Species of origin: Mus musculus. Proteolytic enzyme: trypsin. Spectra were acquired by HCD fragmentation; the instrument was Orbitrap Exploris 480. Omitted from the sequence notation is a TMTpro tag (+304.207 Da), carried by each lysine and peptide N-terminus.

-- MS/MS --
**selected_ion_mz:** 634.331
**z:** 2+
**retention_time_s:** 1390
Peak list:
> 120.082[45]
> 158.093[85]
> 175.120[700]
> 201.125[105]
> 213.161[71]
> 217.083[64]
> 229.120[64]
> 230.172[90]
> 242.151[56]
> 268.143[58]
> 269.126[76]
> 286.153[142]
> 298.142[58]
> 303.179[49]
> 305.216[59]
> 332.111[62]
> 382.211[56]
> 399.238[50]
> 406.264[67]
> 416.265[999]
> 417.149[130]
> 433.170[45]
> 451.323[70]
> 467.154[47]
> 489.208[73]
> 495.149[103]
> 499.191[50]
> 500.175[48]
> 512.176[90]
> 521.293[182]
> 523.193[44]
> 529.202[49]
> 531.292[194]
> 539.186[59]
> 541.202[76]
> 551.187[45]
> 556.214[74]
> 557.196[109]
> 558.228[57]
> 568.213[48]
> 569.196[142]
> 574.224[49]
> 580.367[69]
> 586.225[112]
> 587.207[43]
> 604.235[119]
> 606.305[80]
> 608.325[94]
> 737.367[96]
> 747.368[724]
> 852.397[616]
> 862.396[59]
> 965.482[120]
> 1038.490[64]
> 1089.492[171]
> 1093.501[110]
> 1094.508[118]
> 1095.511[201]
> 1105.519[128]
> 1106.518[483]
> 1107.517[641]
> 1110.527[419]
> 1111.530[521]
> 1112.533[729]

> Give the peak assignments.
- y1-NH3+, 158.093
- y1+, 175.120
- y2-NH3+, 286.153
- y2+, 303.179
- whole tag, 305.216
- internal DSE, 332.111
- y3-NH3+, 399.238
- b1+, 406.264
- y3+, 416.265
- b2+, 521.293
- y4+, 531.292
- b3+, 608.325
- b4+, 737.367
- y6+, 747.368
- b5+, 852.397
- y7+, 862.396
- b6+, 965.482

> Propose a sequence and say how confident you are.
TDSEDLQR
Match confidence: confident, 99%
Could also be: none close